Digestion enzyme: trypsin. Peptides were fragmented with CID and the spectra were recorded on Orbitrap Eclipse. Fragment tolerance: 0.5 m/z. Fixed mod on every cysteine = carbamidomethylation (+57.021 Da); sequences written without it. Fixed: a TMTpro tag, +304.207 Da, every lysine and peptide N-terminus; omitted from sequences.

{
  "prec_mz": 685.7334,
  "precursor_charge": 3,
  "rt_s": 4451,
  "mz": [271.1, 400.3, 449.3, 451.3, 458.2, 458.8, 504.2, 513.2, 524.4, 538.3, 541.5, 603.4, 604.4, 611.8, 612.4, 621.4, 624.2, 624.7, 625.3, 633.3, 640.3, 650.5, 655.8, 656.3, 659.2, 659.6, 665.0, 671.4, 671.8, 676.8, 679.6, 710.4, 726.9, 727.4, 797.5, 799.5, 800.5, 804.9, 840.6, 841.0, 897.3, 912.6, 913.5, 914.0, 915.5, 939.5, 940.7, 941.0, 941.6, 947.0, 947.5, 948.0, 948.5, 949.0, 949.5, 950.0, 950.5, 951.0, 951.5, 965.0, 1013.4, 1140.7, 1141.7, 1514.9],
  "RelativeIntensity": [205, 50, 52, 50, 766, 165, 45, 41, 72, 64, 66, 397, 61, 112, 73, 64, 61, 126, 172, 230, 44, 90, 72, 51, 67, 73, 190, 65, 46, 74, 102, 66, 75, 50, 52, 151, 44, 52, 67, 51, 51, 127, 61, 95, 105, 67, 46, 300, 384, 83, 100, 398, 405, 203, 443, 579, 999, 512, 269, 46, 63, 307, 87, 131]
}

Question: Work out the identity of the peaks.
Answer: 271.1 y4++, 727.4 y6, 915.5 y8, 458.2 y8++, 726.9 y13++, 804.9 y15++, 840.6 y16++, 504.2 b3, 603.4 b4, 799.5 b6, 912.6 b7, 513.2 b8++, 1140.7 b9, 621.4 b10++, 665.0 b11++, 1514.9 b13, 941.0 b16++, 524.4 y4-NH3, 710.4 y6-NH3, 449.3 y8-H2O++, 612.4 b10-H2O++, 679.6 precursor-H2O+++, 604.4 b4 isotope, 800.5 b6 isotope, 913.5 b7 isotope, 1141.7 b9 isotope

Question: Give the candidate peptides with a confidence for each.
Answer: AAGVPVLLDTSGEPLRR
Confidence: near certain
Also possible: none

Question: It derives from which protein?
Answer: 1-phosphofructokinase (KY5_3682, A0A291QA80), residues 160 to 176.

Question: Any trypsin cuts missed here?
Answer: 1, located after R16.